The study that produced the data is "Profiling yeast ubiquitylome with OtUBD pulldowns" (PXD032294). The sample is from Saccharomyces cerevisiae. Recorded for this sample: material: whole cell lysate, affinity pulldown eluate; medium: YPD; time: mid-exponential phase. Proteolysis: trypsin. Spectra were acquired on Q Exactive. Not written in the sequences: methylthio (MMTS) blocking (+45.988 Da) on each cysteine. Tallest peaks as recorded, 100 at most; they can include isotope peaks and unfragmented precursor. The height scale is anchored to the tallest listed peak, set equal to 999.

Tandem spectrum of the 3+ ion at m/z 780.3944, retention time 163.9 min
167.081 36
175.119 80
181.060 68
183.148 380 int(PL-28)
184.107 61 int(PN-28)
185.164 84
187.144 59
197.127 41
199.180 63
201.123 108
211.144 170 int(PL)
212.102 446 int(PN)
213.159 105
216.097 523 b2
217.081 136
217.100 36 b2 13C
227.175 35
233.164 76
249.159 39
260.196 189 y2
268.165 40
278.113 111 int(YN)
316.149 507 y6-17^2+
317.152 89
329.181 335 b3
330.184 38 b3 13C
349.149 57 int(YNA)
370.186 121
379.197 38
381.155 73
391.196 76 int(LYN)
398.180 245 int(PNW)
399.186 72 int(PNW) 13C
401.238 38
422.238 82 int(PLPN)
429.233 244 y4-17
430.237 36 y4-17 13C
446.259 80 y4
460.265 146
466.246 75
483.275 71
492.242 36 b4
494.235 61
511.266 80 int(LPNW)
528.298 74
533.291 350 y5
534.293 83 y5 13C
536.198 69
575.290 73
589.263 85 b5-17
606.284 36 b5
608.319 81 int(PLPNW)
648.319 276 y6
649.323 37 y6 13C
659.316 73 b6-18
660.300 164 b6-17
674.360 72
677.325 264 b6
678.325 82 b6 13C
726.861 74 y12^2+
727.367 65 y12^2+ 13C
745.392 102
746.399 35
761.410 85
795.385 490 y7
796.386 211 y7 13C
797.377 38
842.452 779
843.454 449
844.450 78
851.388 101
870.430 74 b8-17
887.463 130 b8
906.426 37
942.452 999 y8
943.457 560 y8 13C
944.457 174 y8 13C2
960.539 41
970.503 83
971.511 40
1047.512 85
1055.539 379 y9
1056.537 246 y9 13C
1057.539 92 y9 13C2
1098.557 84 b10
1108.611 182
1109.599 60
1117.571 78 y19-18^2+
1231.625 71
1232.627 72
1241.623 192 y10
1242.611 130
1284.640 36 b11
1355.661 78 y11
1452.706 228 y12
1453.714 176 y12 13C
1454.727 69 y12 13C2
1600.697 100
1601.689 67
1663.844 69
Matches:
1. SQLYNAPLPNWLFFDSGELK (confident)
Modified residues: none
Monoisotopic mass: 2338.1634 Da
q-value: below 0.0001
Protein: Axial budding pattern protein 2 (AXL2, P38928)
Position in protein: 184-203
Taxon: Saccharomyces cerevisiae
Order not shown by the fragments: S1-Q2, P7-L8, G17-E18, L19-K20